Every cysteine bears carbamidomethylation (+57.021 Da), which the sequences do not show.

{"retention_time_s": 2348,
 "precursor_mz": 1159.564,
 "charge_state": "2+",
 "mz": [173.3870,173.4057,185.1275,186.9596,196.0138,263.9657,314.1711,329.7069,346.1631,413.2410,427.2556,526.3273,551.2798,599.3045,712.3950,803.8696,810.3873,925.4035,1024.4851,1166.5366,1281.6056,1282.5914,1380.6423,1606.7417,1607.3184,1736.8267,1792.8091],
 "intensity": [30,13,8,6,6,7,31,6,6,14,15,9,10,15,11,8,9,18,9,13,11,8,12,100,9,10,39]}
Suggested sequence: IAELVGEPEVDAAVDCVGFEAK [0.99]
Modified residues: only the fixed ones | Elemental formula: C101H160N24O36S | Calculated monoisotopic mass: 2317.1148 Da | Organism: Ferrimicrobium acidiphilum | Peptide ends: one end was not made by the enzyme | Residues whose order the peaks leave open: I1-A2, G6-E7, P8-E9, V10-D11, C16-V17, G18-K22
Peak assignments: 185.1275 (b2); 314.1711 (b3); 413.2410 (int AELV); 427.2556 (b4); 526.3273 (b5); 551.2798 (y5); 712.3950 (b7); 803.8696 (y15^2); 810.3873 (y7); 925.4035 (y8); 1024.4851 (y9); 1166.5366 (y11); 1380.6423 (y13); 1606.7417 (y15); 1792.8091 (y17)

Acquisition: Origin (species): Ferrimicrobium acidiphilum DSM 19497. Recorded for this sample: run type: fraction series; strain: DSM 19497; material: cells; fraction: basic reverse phase fraction 07. Enzymatic digestion was performed using trypsin. Fragmentation by HCD; spectra measured on Orbitrap Fusion.